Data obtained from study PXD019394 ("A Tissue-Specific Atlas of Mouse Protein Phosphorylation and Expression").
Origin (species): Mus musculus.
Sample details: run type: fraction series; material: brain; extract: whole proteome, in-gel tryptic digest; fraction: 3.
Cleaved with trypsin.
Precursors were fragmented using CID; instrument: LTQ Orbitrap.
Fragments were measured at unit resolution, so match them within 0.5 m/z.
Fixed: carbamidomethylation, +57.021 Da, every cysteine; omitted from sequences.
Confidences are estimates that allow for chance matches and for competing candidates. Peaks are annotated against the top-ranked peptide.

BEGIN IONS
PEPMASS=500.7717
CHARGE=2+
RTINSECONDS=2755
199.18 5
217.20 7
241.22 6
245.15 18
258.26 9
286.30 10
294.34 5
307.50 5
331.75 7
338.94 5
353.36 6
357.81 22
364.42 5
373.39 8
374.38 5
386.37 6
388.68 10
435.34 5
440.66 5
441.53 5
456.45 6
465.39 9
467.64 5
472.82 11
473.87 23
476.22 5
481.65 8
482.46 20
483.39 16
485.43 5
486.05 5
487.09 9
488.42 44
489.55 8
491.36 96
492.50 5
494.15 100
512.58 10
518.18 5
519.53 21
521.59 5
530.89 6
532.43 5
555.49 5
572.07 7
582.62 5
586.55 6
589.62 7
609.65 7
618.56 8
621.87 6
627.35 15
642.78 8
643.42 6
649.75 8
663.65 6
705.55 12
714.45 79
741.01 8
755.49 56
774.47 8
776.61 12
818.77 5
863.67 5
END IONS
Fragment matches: 217.20: a2, 245.15: y2 or b2, 491.36: parent-H2O++, 627.35: b6, 643.42: y6
Peptide call: FPLAVVEEP, toss-up
Neutral mass: 999.529 Da